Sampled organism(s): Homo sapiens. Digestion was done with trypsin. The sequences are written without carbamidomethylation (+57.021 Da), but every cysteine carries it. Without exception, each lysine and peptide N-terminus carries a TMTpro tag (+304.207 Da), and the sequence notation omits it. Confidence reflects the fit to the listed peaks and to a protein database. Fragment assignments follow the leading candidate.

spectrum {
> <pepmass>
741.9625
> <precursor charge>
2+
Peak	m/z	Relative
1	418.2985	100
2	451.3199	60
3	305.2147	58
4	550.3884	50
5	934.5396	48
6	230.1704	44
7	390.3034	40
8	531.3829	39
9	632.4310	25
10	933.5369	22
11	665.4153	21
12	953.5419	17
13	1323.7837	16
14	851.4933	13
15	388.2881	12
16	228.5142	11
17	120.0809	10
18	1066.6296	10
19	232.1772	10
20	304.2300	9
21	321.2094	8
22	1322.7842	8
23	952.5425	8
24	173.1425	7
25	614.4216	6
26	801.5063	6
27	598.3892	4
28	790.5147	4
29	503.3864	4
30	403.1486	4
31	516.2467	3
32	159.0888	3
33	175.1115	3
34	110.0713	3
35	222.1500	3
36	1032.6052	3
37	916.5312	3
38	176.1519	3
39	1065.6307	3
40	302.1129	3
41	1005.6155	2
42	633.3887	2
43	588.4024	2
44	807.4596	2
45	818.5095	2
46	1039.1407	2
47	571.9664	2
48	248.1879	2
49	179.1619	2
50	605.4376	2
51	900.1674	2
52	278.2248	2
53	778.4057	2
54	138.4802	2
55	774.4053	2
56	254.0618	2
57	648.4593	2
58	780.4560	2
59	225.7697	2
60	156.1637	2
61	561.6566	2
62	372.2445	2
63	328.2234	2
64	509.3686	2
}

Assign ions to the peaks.
y1 at 451.3199; y2 at 550.3884; y3 at 665.4153; y4 at 851.4933; y5 at 952.5425; y6 at 1065.6307; b1 at 418.2985; b2 at 531.3829; b3 at 632.4310; b4 at 818.5095; b5 at 933.5369; b6 at 1032.6052; y5-H2O at 934.5396; b3-H2O at 614.4216; a1 at 390.3034; a2 at 503.3864; a4 at 790.5147; int(WD) at 302.1129; int(LTWD) at 516.2467; tag ion at 305.2147

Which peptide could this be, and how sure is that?
LLTWDVK
Confidence: 0.99

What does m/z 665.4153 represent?
mz=665.4153; ion=y3; description=the last 3 residues (DVK), charge 1+

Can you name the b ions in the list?
b1, b2, b3, b4, b5 and b6.

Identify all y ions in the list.
y1, y2, y3, y4, y5 and y6.

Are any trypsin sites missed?
No, none.